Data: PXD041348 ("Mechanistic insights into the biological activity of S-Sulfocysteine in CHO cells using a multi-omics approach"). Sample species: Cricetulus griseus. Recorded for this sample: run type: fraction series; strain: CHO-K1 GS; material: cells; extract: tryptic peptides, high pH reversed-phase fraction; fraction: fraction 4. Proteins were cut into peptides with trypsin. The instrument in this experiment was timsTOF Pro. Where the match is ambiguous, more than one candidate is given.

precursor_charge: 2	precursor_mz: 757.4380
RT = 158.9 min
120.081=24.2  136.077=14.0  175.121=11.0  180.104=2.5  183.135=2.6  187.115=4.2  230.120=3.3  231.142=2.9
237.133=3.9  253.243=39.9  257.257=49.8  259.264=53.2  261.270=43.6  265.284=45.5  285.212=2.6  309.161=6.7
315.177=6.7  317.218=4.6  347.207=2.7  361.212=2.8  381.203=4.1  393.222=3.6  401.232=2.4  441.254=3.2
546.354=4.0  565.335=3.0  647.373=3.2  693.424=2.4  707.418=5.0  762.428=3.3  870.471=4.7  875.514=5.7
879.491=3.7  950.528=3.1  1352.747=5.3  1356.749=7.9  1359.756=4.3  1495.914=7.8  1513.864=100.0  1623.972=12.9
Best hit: (+304.21)-DLTQLFVFAR
Probability: 90%
PTMs: a TMTpro tag on the N-terminus | Elemental formula: C65[13C]7H113N15[15N]2O18 | Calculated mass: 1512.8625 Da | Matched intensity: 29% | Backbone bonds with an ion: 4 of 9 | Measured neutral mass: 1512.861 Da | Order not shown by the fragments: D1-Q4, F6-V7, F8-A9
Fragment ions:
parent+ 1513.864
Imm-F 120.081
y1+ 175.121
b5+ 875.514
y3+ 393.222
b4+ 762.428